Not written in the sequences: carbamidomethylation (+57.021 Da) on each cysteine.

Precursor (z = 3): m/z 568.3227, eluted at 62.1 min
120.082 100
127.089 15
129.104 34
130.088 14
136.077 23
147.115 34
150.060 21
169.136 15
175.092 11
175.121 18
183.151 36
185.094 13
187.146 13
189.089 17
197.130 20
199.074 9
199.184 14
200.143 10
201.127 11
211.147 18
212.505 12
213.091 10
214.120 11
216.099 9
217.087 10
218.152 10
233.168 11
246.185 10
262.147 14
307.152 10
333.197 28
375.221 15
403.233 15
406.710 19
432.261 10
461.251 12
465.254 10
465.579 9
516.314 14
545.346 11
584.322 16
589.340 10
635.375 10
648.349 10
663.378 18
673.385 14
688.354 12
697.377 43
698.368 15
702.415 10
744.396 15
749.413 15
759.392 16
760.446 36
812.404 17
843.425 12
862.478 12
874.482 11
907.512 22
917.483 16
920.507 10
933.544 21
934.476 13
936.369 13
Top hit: VPIPEHIDIYHLTR
Estimated probability: 0.55
Other candidates: anything else, probability 0.45
Precursor neutral mass: 1701.946 Da
Explained peaks: 136.077 -> immonium Y | 169.136 -> a2 | 175.121 -> y1 | 197.130 -> b2 | 584.322 -> y9²⁺ | 673.385 -> b6 | 688.354 -> y11-H2O²⁺ | 697.377 -> y11²⁺ | 917.483 -> y7

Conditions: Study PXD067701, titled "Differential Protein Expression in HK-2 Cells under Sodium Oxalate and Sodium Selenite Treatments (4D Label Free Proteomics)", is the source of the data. Organism(s): Homo sapiens. The sample: strain: HK-2; material: cells; treatment: sodium oxalate. The protease here was trypsin. Instrument: Q Exactive, HCD.